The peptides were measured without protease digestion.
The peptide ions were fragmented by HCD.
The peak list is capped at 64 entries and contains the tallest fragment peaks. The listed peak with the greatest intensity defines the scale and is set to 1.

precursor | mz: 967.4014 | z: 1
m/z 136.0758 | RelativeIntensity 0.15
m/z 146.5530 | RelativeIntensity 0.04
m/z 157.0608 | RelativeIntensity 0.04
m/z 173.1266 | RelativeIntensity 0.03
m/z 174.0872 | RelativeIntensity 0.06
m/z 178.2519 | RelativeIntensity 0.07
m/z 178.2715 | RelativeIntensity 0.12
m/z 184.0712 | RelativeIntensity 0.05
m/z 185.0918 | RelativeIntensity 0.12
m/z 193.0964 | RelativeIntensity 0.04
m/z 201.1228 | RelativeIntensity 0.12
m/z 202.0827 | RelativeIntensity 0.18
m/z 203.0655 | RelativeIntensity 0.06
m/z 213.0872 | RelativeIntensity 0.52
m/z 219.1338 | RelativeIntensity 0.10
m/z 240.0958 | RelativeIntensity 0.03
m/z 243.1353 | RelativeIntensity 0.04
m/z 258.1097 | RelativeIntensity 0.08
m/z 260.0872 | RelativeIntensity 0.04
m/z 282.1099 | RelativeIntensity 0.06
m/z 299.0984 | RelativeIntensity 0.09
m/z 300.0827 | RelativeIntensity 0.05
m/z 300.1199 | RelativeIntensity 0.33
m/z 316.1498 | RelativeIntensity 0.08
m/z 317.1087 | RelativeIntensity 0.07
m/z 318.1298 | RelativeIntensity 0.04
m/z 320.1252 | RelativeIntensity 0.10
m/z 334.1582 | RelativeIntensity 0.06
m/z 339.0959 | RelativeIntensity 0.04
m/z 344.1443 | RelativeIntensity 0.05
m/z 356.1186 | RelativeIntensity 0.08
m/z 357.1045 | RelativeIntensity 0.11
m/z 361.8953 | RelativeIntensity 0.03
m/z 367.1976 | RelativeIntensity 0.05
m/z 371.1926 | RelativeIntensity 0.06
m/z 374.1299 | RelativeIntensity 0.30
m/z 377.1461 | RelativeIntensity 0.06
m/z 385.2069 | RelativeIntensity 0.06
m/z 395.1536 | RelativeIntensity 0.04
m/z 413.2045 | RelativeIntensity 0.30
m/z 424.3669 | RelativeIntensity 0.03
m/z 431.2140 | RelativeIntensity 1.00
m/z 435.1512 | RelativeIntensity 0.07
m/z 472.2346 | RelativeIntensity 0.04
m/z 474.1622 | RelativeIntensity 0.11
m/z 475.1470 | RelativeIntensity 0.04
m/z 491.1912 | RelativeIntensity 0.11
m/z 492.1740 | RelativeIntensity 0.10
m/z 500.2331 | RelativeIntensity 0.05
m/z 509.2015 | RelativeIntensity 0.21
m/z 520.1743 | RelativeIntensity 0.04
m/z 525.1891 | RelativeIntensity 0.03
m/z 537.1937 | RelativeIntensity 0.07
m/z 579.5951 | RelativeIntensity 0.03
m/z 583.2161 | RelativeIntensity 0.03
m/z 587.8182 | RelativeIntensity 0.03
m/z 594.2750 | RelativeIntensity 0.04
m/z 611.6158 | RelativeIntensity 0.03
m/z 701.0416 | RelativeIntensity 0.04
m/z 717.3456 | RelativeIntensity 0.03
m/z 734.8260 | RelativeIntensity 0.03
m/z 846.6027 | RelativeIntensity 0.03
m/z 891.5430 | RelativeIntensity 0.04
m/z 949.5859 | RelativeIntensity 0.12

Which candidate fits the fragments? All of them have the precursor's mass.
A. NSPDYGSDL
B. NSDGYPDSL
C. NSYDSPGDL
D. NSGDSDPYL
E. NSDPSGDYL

Option B: NSDGYPDSL. Ion matches (b and y): 2 for A, 8 for B, 1 for C, 3 for D and 2 for E.

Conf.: 99%
Fragment annotation: 136.0758 is imm(Y); 174.0872 is a2; 185.0918 is internal PD-CO; 201.1228 is y2-H2O; 202.0827 is b2; 203.0655 is internal SD; 213.0872 is internal PD; 219.1338 is y2; 260.0872 is internal SDG; 282.1099 is internal PDS-H2O; 300.1199 is internal PDS; 316.1498 is y3-H2O; 317.1087 is b3; 334.1582 is y3; 356.1186 is b4-H2O; 357.1045 is b4-NH3; 374.1299 is b4; 413.2045 is y4-H2O; 431.2140 is y4; 509.2015 is a5; 537.1937 is b5; 594.2750 is y5